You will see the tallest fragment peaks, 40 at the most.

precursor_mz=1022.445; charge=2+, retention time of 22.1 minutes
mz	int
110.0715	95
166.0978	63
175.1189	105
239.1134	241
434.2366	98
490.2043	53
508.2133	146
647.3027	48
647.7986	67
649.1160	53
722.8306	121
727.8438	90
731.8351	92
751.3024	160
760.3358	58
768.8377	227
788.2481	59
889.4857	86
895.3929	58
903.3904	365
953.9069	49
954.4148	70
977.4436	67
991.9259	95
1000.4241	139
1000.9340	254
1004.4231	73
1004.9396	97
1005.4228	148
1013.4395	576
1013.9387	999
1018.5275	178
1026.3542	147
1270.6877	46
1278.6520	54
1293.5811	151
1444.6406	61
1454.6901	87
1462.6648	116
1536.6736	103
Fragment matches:
175.1189: y1
434.2366: y4
889.4857: y8
1018.5275: y9
1293.5811: y11
647.3027: y11^2+
1536.6736: y13
768.8377: y13^2+
903.3904: y16^2+
953.9069: y17^2+
239.1134: b2
508.2133: b5
751.3024: b7
1026.3542: b9
760.3358: y13-17^2+
490.2043: b5-18
1013.4395: prec-18^2+
1013.9387: prec-17^2+
110.0715: immonium H
647.7986: y11^2+ isotope
954.4148: y17^2+ isotope
Leading candidate: HTPGDQDC(+57.02)DELGRETGTR
Confidence in the match: 90%
Could also be: -
Modified residues: carbamidomethylation on C8 | Formula: C79H126N28O34S | Calculated mass: 2042.8712 Da | Share of listed intensity explained: 69% | Cleavages seen: 8 of 17 | Source protein: Chromosome transmission fidelity protein 8 homolog (CHTF8, P0CG13) | Location: 76-93 | Organism: Homo sapiens

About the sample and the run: The biological material was derived from Homo sapiens. Conditions of this sample: extract: whole proteome; method: triplex SILAC (light/medium/heavy), basic reversed-phase fractionation, Q Exactive; silac mix: light lenalidomide 1 uM, medium lenalidomide 10 uM, heavy DMSO; fraction: 05. Cleaved with trypsin. Frag. method: HCD.